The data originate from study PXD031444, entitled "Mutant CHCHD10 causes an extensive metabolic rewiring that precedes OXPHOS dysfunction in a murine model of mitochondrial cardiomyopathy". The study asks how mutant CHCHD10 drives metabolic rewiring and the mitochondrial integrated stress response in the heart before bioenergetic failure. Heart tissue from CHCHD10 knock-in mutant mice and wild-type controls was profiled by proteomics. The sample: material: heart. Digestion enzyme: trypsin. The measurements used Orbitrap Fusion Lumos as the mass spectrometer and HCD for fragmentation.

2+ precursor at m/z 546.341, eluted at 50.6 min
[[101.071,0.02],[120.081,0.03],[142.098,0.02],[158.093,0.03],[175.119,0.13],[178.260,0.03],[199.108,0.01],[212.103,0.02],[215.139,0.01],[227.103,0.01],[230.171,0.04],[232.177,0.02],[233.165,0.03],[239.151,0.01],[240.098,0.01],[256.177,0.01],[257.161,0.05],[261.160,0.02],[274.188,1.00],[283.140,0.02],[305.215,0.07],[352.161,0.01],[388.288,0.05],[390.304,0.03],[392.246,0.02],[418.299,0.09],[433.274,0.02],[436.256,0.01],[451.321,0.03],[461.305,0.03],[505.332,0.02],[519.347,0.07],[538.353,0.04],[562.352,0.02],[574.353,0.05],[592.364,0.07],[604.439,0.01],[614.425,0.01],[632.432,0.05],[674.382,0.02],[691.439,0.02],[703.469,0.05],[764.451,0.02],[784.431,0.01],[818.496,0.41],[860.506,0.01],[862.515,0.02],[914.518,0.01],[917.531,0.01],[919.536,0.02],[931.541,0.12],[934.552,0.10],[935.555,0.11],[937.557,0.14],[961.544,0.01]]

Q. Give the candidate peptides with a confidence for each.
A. (+304.21)-LTIADVR
Assignment confidence: very high
Lower-ranked matches: none

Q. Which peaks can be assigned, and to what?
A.
mz,ion
175.119,y(1)+ +R
274.188,y(2)+ +V
674.382,y(6)+
418.299,b(1)+ +(+304.21)-L
519.347,b(2)+ +T
632.432,b(3)+ +I
703.469,b(4)+ +A
818.496,b(5)+ +D
158.093,y(1)-NH3+
256.177,y(2)-H2O+
257.161,y(2)-NH3+
614.425,b(3)-H2O+
390.304,a(1)+
604.439,a(3)+
215.139,int TI
305.215,cleaved tag